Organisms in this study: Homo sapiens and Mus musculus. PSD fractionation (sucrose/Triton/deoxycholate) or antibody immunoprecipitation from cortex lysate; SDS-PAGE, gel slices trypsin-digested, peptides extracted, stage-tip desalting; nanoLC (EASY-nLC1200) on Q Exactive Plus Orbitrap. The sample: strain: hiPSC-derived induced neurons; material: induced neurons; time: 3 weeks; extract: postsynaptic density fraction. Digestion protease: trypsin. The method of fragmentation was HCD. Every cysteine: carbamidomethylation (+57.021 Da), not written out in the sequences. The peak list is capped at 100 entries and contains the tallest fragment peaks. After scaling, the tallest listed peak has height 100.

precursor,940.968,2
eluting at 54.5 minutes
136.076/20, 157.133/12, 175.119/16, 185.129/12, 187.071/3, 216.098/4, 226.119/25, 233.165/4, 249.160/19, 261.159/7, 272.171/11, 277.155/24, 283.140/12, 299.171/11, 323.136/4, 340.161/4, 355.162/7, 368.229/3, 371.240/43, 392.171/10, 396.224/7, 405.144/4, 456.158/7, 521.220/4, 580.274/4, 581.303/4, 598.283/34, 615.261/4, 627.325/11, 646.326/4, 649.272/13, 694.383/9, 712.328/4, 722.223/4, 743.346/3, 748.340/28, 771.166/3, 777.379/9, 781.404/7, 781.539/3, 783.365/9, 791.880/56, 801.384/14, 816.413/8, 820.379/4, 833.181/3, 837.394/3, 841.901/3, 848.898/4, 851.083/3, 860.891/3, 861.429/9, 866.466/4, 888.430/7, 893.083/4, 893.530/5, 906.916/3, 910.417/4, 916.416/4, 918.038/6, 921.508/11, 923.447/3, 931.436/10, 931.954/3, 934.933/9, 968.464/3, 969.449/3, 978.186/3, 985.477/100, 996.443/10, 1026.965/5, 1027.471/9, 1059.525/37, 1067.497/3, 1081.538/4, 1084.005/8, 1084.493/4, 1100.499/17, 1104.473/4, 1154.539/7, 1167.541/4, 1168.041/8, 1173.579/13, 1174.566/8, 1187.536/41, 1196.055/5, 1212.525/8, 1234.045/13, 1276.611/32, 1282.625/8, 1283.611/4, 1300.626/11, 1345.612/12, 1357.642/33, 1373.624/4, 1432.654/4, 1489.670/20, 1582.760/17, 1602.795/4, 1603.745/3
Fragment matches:
175.119  y1 +R
371.240  y3 +PV
801.384  y7
888.430  y8 +S
985.477  y9 +P
1100.499  y10 +D
1187.536  y11 +S
1300.626  y12 +L
1357.642  y13 +G
743.346  y14++ +Q
1582.760  y15 +P
791.880  y15++
848.898  y16++ +N
185.129  b2 +AI
299.171  b3 +N
396.224  b4 +P
581.303  b6 +QG
694.383  b7 +L
968.464  y9-NH3
1282.625  y12-H2O
783.365  y15-NH3++
157.133  a2
368.229  a4
931.954  p-H2O++
226.119  int(PQ)
283.140  int(PQG)
340.161  int(NPQ)
598.283  int(PQGLSD)
Leading candidate: AINPQGLSDPSPMSDPVR
ID confidence: 99%
PTMs: none
Formula: C79H129N23O28S
Monoisotopic mass: 1879.9098 Da
Explained intensity: 48%
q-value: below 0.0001
Order not shown by the fragments: A1-I2, P12-D15, P16-V17